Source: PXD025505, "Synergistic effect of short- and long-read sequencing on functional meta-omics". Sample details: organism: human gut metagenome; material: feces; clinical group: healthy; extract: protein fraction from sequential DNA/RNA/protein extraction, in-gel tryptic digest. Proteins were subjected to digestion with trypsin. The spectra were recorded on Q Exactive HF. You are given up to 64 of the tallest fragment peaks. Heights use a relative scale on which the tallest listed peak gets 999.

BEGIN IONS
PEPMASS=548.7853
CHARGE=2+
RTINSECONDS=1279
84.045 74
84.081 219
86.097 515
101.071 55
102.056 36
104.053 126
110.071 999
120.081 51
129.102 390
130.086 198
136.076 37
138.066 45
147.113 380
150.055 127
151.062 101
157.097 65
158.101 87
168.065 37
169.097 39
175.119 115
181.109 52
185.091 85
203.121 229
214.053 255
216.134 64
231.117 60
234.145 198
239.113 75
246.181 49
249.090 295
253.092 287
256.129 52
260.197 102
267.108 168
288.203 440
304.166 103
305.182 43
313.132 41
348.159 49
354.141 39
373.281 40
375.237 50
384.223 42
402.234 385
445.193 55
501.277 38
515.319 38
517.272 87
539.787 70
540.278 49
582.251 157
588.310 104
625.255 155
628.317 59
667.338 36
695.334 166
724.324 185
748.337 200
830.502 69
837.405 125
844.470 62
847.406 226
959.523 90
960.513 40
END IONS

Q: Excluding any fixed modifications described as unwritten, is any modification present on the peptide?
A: No, there is none to report.

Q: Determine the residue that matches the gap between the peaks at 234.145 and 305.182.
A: Gap: 71.037 | Match: alanine (A) | Residue mass: 71.037

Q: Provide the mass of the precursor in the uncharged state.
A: By the relation M = (m/z − 1.00728) × 2, M is 1095.556 Da.

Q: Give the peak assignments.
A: 147.113 = y1 +K, 234.145 = y2 +S, 305.182 = y3 +A, 402.234 = y4 +P, 515.319 = y5 +I, 844.470 = y8 +TVE, 253.092 = b2 +HD, 354.141 = b3 +T, 582.251 = b5 +VE, 695.334 = b6 +I, 129.102 = y1-H2O, 130.086 = y1-NH3, 216.134 = y2-H2O, 384.223 = y4-H2O, 667.338 = a6, 169.097 = internal-PA, 256.129 = internal-PAS, 445.193 = internal-DTVE, 84.045 = immonium E-H2O, 84.081 = immonium K-NH3, 86.097 = immonium L/I, 102.056 = immonium E, 110.071 = immonium H

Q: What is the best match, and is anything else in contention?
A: HDTVEIPASK (high)
Likely interfering peptide: TM[Oxidation]VC[Carbamidomethyl]AGGDIR, charge 2, m/z 548.25; its peaks: 175.119 = y1, 249.090 = b2, 288.203 = y2, 348.159 = b3, 517.272 = y5, 588.310 = y6, 748.337 = y7, 847.406 = y8